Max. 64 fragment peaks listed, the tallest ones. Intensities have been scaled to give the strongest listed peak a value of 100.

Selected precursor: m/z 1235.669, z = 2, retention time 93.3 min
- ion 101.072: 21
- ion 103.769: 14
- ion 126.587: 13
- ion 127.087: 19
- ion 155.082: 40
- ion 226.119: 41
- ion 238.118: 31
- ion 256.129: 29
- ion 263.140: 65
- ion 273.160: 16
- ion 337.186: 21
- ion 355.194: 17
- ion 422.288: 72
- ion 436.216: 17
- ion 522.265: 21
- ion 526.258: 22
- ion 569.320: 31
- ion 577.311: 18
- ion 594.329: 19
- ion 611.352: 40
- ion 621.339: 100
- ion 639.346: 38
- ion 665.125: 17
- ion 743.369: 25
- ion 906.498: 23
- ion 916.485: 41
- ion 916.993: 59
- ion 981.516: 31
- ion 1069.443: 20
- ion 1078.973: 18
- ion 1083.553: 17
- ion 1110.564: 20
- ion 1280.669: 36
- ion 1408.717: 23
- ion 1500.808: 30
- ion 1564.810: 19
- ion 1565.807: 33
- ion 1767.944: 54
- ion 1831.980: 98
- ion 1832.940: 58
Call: GPTVGGGLPGIGVQGLEGNLQM[Oxidation]PGIK[Label:13C(6)15N(2)] [90%]
Mods: oxidation on M22 and a heavy SILAC label on K26; Bonds covered: 12 of 25; Taxon: Homo sapiens; Observed mass: 2469.323 Da; Order not fixed by the main ion series: G1-P2, P9-I11, G12-V13, G15-L16, G18-Q21, P23-K26
Peak labels:
mz,ion
422.288,y4
569.320,y5
981.516,y9
1110.564,y10
1280.669,y12
1408.717,y13
1564.810,y15
1831.980,y18
916.485,y18++
155.082,b2
256.129,b3
355.194,b4
526.258,b7
639.346,b8
906.498,b11
1500.808,y15-CH4SO
238.118,b3-H2O
337.186,b4-H2O
621.339,b8-H2O
127.087,a2
101.072,immonium Q
916.993,y18++ isotope
1565.807,y15 isotope

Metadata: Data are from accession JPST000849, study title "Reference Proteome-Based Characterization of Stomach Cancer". organism=Homo sapiens. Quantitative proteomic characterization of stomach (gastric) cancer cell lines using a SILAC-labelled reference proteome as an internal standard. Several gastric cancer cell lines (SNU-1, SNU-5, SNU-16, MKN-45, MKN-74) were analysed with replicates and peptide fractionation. Digestion enzyme: trypsin. Mass spectrometer: Q Exactive. Fragmentation method: HCD.